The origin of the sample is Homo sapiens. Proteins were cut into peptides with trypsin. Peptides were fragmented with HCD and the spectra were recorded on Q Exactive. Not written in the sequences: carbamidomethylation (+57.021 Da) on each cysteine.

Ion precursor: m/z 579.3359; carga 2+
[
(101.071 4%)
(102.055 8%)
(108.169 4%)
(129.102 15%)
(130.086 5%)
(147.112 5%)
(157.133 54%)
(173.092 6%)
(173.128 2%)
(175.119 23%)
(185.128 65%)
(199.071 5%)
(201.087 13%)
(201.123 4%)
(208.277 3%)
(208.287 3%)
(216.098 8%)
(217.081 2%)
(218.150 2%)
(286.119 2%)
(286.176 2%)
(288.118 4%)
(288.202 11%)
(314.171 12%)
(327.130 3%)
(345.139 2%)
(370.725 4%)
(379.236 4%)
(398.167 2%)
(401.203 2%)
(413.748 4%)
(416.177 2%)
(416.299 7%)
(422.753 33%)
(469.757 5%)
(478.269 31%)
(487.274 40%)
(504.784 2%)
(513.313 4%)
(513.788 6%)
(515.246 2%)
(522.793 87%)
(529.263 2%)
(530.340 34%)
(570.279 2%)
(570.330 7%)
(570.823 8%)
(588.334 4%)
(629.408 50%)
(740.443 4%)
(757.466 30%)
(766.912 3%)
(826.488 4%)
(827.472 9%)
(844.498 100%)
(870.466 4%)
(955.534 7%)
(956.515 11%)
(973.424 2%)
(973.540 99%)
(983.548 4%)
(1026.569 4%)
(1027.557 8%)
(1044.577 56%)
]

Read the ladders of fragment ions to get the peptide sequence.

Precursor m/z 579.3359, charge 2+, neutral mass 1156.657 Da.

y ladder, starting at 19.018 for water plus a proton, read from the C-terminus:
y1 175.119: +156.101 = R
y2 288.202: +113.083 = L/I
y3 416.299: +128.097 = K
y4 530.340: +114.041 = N
y5 629.408: +99.068 = V
y6 757.466: +128.058 = Q
y7 844.498: +87.032 = S
y8 973.540: +129.042 = E
y9 1044.577: +71.037 = A
Difference between MH+ and the last y ion: 113.09 = L/I

b series from the N-terminal end, starting value H+ (1.007):
b2 185.128: +184.121 = a mass that would fit A + L/I
b3 314.171: +129.043 = E
b4 401.203: +87.032 = S
b5 529.263: +128.060 = Q
b? 870.466: +341.203 = an open gap
b? 983.548: +113.082 = L/I
From the last b ion to the whole peptide (MH+, less water): 156.11 = R

The sequence assigned to this spectrum is IAESQVNKLR, and its computed mass is 1156.656 Da. The ladders do not distinguish L from I.

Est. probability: 99%
Matched peaks:
101.071 → immonium Q
102.055 → immonium E
157.133 → a2
173.092 → int. AE-CO
175.119 → y1
185.128 → b2
199.071 → int. ES-H2O
201.087 → int. AE
216.098 → int. SQ
217.081 → int. ES
286.176 → a3
288.118 → int. AES
288.202 → y2
314.171 → b3
327.130 → int. ESQ-H2O
345.139 → int. ESQ
370.725 → y6-NH3(2+)
379.236 → y6(2+)
401.203 → b4
413.748 → y7-H2O(2+)
416.177 → int. AESQ
416.299 → y3
422.753 → y7(2+)
478.269 → y8-H2O(2+)
487.274 → y8(2+)
513.313 → y4-NH3
513.788 → y9-H2O(2+)
522.793 → y9(2+)
529.263 → b5
530.340 → y4
570.330 → precursor-H2O(2+)
570.823 → precursor-NH3(2+)
629.408 → y5
740.443 → y6-NH3
757.466 → y6
826.488 → y7-H2O
827.472 → y7-NH3
844.498 → y7
870.466 → b8
955.534 → y8-H2O
956.515 → y8-NH3
973.540 → y8
983.548 → b9
1026.569 → y9-H2O
1027.557 → y9-NH3
1044.577 → y9